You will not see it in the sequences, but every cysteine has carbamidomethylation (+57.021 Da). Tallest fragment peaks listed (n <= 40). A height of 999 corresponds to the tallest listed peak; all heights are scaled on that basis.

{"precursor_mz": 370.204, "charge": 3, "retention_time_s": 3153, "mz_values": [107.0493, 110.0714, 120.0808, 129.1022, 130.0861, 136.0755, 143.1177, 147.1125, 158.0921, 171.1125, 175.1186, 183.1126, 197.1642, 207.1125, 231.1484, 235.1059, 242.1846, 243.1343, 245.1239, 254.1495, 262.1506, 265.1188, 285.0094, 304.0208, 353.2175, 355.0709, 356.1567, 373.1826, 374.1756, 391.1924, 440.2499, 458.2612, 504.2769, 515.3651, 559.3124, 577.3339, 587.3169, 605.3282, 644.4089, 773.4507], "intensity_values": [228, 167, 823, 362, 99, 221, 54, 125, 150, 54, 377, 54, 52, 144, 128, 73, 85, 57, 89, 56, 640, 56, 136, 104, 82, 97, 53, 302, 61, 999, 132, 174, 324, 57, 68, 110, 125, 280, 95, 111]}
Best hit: KLESFIESR
How sure: 99%
PTMs: none
Theoretical neutral mass: 1107.5924 Da
Backbone bonds with an ion: 6 of 8
Source protein: UDP-4-amino-4,6-dideoxy-N-acetyl-beta-L-altrosamine transaminase (pseC, A0AAI8MNW5)
Position in protein: 265-273
Organism: Helicobacter cinaedi
Neutral mass: 1107.590 Da
Fragment ions:
391.1924 → y3
120.0808 → immonium F
262.1506 → y2
175.1186 → y1
504.2769 → y4
373.1826 → y3-18
605.3282 → b5
458.2612 → b4
158.0921 → y1-17
207.1125 → int. SF-28
440.2499 → b4-18
587.3169 → b5-18
577.3339 → a5
245.1239 → y2-17
242.1846 → b2
353.2175 → b3-18
235.1059 → int. SF
243.1343 → int. LE

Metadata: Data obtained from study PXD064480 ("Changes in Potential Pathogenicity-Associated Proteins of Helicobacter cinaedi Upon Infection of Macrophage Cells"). Taxonomy: Helicobacter cinaedi CCUG 18818 = ATCC BAA-847. Sample details: strain: ATCC BAA-847. Digestion enzyme: trypsin. These spectra were measured on Q Exactive HF.